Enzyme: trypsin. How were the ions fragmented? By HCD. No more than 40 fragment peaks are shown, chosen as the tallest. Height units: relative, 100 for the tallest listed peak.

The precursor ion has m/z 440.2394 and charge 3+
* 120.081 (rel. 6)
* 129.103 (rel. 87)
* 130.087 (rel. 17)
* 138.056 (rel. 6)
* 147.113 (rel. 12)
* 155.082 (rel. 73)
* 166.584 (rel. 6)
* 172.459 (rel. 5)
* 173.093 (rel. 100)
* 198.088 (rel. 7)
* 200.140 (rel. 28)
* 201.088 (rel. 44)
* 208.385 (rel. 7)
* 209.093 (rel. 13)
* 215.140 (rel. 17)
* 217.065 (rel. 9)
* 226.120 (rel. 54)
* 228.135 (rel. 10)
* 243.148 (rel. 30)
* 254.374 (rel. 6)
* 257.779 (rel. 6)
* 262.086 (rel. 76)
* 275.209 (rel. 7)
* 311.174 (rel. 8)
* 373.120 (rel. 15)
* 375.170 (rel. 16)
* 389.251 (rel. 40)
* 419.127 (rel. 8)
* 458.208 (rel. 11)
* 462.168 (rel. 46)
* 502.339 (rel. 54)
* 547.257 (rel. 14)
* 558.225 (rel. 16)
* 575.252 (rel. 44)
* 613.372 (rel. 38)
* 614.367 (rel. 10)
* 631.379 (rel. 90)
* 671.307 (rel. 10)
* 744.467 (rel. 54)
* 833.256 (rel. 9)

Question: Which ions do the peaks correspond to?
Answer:
147.11	y1 +K
275.21	y2 +K
389.25	y3 +N
502.34	y4 +I
631.38	y5 +E
744.47	y6 +L
201.09	b2 +AE
462.17	b4 +M(ox)N
575.25	b5 +I
129.10	y1-H2O
130.09	y1-NH3
613.37	y5-H2O
558.23	b5-NH3
671.31	b6-NH3
173.09	a2
547.26	a5
200.14	internal-NI-CO
228.14	internal-NI
243.15	internal-NK
262.09	internal-M(ox)N
375.17	internal-M(ox)NI

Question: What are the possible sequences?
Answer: AEM(ox)NILEINKK
Confidence: 99%

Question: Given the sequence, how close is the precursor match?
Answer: +0.1 ppm, based on a calculated m/z of 440.2394.